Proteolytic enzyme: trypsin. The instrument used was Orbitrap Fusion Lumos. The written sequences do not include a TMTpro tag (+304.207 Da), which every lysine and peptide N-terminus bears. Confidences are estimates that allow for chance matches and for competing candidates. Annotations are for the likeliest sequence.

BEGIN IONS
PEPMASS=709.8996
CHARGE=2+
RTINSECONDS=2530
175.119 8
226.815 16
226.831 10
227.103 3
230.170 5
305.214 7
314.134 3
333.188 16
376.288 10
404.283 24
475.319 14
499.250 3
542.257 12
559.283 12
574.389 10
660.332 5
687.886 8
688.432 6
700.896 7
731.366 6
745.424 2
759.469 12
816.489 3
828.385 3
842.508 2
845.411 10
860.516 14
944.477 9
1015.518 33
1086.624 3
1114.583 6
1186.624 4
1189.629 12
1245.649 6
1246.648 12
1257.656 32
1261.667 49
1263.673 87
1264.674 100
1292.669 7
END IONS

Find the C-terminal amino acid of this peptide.
Residue: arginine (R).

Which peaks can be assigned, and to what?
y1	175.12
y3	333.19
y5	559.28
y6	660.33
y7	731.37
y8	845.41
y9	944.48
y10	1015.52
b1	404.28
b2	475.32
b3	574.39
b4	688.43
b5	759.47
b6	860.52
y5-NH3	542.26
y8-NH3	828.39
b6-H2O	842.51
a1	376.29
precursor-H2O²⁺	700.90
int PES	314.13
whole tag	305.21

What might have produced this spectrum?
VAVNATPESAR, 0.99

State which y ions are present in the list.
y1, y3, y5, y6, y7, y8, y9 and y10.